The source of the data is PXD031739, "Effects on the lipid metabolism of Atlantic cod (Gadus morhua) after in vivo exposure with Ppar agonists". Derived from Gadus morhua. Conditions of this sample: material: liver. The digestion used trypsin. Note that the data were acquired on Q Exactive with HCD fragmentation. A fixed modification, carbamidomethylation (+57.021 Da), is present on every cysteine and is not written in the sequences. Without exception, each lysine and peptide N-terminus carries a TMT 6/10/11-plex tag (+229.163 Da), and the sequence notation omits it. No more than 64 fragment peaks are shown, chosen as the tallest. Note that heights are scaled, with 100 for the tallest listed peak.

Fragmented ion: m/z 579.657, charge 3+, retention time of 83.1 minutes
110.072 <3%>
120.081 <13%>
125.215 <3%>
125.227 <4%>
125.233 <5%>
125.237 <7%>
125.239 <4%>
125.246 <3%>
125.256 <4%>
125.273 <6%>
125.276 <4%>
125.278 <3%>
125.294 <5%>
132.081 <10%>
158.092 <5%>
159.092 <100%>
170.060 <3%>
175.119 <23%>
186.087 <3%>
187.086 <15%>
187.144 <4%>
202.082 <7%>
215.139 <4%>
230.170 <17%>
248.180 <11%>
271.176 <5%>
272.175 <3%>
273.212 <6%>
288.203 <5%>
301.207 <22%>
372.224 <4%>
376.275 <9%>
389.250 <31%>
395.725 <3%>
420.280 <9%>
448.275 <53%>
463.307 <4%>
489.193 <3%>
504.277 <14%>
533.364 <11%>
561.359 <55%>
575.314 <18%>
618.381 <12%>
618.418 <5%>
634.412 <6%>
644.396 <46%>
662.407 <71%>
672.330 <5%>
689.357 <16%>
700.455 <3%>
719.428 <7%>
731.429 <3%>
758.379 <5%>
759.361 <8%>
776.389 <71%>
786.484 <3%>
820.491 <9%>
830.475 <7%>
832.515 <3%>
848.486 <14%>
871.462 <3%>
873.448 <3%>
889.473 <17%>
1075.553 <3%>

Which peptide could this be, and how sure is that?
AFITWLSNADTIR
Reliability: high, 99%

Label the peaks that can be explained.
175.119 [y1], 288.203 [y2], 389.250 [y3], 504.277 [y4], 575.314 [y5], 689.357 [y6], 776.389 [y7], 889.473 [y8], 1075.553 [y9], 301.207 [b1], 448.275 [b2], 561.359 [b3], 662.407 [b4], 848.486 [b5], 158.092 [y1-NH3], 271.176 [y2-NH3], 372.224 [y3-NH3], 672.330 [y6-NH3], 758.379 [y7-H2O], 759.361 [y7-NH3], 871.462 [y8-H2O], 644.396 [b4-H2O], 830.475 [b5-H2O], 273.212 [a1], 420.280 [a2], 533.364 [a3], 634.412 [a4], 820.491 [a5], 186.087 [internal-NA], 187.144 [internal-IT-CO], 202.082 [internal-SN], 215.139 [internal-IT], 120.081 [imm. F], 159.092 [imm. W], 230.170 [intact tag]

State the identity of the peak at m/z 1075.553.
Peak at m/z 1075.553, assigned y9: the last 9 residues (WLSNADTIR), charge 1+.

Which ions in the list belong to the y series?
y1, y2, y3, y4, y5, y6, y7, y8 and y9.